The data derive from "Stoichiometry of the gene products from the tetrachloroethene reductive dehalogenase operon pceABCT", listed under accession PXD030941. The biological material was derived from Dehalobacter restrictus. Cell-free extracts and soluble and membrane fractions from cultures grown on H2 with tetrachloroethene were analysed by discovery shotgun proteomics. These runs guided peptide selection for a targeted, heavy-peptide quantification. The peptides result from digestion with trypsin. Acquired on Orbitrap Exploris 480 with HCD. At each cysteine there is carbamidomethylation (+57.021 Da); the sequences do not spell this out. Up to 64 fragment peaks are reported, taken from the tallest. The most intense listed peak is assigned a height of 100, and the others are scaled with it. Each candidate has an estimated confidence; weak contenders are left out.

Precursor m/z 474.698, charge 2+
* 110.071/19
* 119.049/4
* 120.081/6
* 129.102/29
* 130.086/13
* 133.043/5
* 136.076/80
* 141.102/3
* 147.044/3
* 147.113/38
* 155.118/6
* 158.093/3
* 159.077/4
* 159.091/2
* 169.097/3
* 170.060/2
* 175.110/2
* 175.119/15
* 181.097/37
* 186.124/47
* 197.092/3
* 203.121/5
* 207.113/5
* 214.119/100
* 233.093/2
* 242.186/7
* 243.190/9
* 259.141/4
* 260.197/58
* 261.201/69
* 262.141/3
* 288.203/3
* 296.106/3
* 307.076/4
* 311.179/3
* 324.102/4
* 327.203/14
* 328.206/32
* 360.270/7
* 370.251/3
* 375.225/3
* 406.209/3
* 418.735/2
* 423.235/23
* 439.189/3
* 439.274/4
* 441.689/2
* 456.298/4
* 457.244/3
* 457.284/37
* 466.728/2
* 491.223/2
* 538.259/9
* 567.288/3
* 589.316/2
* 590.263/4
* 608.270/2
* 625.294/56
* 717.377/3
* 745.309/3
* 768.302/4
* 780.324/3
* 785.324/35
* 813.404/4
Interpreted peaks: 120.081 (immonium F), 133.043 (immonium C(cam)), 136.076 (immonium Y), 158.093 (y1-NH3), 175.119 (y1), 259.141 (y2-NH3), 296.106 (a2), 324.102 (b2), 406.209 (y3-NH3), 423.235 (y3), 538.259 (y4), 608.270 (y5-NH3), 625.294 (y5), 768.302 (y6-NH3), 785.324 (y6)
Likeliest peptide: YCSDFTR
Estimated confidence: almost certain
PTMs: only the fixed ones; Elemental formula: C40H57N11O14S; Intensity explained: 29%; Bond coverage: 5 of 6; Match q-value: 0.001; From protein: M24 family metallopeptidase (GQ588_06830, A0A857DHJ2); Residues the ladder does not order: F5-T6